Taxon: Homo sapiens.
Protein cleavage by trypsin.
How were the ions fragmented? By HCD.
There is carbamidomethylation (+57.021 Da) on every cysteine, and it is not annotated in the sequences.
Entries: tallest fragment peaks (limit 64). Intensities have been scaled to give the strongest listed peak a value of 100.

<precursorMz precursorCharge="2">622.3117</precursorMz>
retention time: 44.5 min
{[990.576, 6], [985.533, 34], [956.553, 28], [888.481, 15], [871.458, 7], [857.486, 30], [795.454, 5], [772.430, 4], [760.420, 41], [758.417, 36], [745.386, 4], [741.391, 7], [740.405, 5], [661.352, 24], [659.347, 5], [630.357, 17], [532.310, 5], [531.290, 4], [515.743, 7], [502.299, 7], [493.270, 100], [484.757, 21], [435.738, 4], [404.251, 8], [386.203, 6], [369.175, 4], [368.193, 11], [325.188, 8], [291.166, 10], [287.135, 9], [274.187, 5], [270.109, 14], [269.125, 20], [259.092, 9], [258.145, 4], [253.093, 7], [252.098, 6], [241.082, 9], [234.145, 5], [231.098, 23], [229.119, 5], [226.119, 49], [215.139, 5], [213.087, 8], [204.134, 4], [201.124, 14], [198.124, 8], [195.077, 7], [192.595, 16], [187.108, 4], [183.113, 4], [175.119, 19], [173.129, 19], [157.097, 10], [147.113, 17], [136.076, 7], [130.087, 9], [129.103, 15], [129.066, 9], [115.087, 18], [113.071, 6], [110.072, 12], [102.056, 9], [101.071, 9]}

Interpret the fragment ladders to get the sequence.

The precursor ion (m/z 622.3117, charge 2+) has a neutral mass of 1242.609 Da.

y series, read from the C-terminus, beginning at water plus a proton (19.018):
y1 147.113: +128.095 = K
y2 234.145: +87.032 = S
y3 291.166: +57.021 = G
y4 404.251: +113.085 = L/I
y5 532.310: +128.059 = Q
y6 661.352: +129.042 = E
y7 760.420: +99.068 = V
y8 888.481: +128.061 = Q
y9 985.533: +97.052 = P
End of the y ladder to MH+: 258.08 = tentatively E + E

The steps fix (258.08 Da)PQVEQLGSK, where a mass stands for residues that they leave open. L stands for leucine or isoleucine, which have the same mass.

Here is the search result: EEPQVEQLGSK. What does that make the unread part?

258.08: EE, 258.085 by calculation
The peptide's calculated mass is 1242.609 Da.

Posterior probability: 0.99
Annotation: [(101.071, "Q immonium"), (102.056, "a(1)+"), (129.103, "y(1)-H2O+"), (130.087, "y(1)-NH3+"), (147.113, "y(1)+"), (198.124, "int. PQ-CO"), (201.124, "int. VE-CO"), (226.119, "int. PQ"), (229.119, "int. VE"), (231.098, "a(2)+"), (234.145, "y(2)+"), (241.082, "b(2)-H2O+"), (258.145, "y(5)-NH3++"), (259.092, "b(2)+"), (291.166, "y(3)+"), (325.188, "int. PQV"), (386.203, "int. QLGS"), (404.251, "y(4)+"), (435.738, "y(8)-H2O++"), (484.757, "y(9)-NH3++"), (493.270, "y(9)++"), (532.310, "y(5)+"), (661.352, "y(6)+"), (760.420, "y(7)+"), (871.458, "y(8)-NH3+"), (888.481, "y(8)+"), (985.533, "y(9)+")]